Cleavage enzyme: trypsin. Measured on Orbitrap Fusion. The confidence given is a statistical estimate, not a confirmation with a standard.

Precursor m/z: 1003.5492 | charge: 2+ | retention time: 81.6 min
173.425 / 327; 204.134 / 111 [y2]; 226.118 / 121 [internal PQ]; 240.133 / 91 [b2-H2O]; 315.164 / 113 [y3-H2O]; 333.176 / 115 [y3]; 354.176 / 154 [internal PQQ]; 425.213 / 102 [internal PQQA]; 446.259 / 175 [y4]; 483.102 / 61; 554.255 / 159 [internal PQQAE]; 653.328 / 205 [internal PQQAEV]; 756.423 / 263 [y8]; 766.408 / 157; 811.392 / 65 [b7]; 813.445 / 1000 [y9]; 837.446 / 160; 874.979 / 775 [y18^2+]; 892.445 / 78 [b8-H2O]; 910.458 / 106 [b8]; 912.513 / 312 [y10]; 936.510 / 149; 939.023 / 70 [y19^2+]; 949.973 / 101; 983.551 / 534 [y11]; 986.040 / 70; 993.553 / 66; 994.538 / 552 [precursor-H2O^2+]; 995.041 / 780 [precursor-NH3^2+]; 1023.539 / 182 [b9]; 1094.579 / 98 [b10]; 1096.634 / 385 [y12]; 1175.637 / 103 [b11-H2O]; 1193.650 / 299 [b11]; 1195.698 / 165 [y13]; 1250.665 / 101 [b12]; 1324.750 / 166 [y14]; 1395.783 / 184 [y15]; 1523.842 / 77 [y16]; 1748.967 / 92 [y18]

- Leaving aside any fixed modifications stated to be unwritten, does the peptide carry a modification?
  No modification to report.

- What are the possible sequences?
  EKPQQAEVIAVGPGGVIEGK
Confidence: 0.99
Runners-up: none

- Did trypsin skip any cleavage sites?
  None were missed.

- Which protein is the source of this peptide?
  Co-chaperonin GroES (groS, C0CXM9, [Clostridium] asparagiforme), residues 33 to 52.

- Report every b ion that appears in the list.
  b7, b8, b9, b10, b11 and b12.

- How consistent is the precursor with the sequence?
  Error -0.3 ppm vs. calculated m/z 1003.5495.